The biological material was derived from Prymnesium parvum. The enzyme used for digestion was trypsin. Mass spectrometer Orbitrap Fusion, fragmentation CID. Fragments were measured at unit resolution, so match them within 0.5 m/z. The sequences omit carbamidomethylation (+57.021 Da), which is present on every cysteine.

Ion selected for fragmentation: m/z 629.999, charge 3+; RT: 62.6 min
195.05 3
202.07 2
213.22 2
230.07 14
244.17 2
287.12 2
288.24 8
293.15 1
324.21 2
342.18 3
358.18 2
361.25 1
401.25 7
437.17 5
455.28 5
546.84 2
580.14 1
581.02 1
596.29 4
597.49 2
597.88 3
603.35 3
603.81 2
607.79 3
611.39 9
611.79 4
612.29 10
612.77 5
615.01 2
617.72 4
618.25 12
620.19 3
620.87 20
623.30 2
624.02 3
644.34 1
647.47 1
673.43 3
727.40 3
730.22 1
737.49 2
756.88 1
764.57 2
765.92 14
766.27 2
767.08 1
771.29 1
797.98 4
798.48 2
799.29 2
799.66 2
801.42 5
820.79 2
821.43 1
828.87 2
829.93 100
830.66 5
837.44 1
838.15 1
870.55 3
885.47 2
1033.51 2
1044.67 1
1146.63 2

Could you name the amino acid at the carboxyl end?
K (lysine).

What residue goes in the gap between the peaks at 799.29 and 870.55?
The gap amounts to 71.26; the matching residue is alanine (A) at residue mass 71.04.

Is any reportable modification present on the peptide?
None to report.

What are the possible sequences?
TQGAGQAQLYATHISTIK (99%)

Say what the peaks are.
a2 202.07 | b2 230.07 | b4 358.18 | y12^2 673.43 | y13^2 737.49 | b15^2 764.57 | y14^2 765.92 | y7 799.29 | y15^2 801.42 | y16^2 829.93 | y8 870.55

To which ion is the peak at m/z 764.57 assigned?
The identity of the m/z 764.57 peak is b15^2: the first 15 residues (TQGAGQAQLYATHIS), charge 2+.

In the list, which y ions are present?
y7, y8, y12, y13, y14, y15 and y16.

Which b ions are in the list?
b2, b4 and b15.